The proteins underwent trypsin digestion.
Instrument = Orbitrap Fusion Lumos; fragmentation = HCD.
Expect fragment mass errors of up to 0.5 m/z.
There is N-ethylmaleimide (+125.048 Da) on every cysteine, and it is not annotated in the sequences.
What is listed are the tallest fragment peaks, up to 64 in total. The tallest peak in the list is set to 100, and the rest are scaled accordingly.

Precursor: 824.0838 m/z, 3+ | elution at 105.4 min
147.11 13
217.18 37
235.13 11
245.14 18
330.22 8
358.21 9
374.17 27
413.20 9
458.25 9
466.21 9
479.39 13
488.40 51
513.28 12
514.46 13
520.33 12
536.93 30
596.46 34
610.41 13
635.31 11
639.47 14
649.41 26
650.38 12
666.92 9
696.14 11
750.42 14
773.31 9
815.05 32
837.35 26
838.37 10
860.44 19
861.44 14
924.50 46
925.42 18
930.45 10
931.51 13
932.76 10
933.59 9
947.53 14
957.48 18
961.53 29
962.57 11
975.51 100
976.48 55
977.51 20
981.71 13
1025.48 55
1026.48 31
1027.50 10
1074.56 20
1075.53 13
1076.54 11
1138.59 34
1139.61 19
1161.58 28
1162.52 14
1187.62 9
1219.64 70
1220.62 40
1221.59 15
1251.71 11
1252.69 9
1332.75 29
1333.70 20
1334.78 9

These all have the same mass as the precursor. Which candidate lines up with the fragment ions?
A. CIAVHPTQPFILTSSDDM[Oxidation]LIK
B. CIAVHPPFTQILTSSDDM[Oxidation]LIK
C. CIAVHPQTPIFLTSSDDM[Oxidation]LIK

A = CIAVHPTQPFILTSSDDM[Oxidation]LIK.

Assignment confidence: 99%
Fragment ions: y1 147.11; y4 520.33; y5 635.31; y6 750.42; y7 837.35; y8 924.50; y9 1025.48; y9^2 513.28; y10 1138.59; y11 1251.71; b3 413.20; b5 649.41; b8 975.51; b8^2 488.40; b9^2 536.93; b10 1219.64; b10^2 610.41; b11 1332.75; b11^2 666.92; b8-H2O 957.48; a8 947.53; b5+i 650.38; y7+i 838.37; y8+i 925.42; b8+i 976.48; y9+i 1026.48; y10+i 1139.61; b10+i 1220.62; y11+i 1252.69; b11+i 1333.70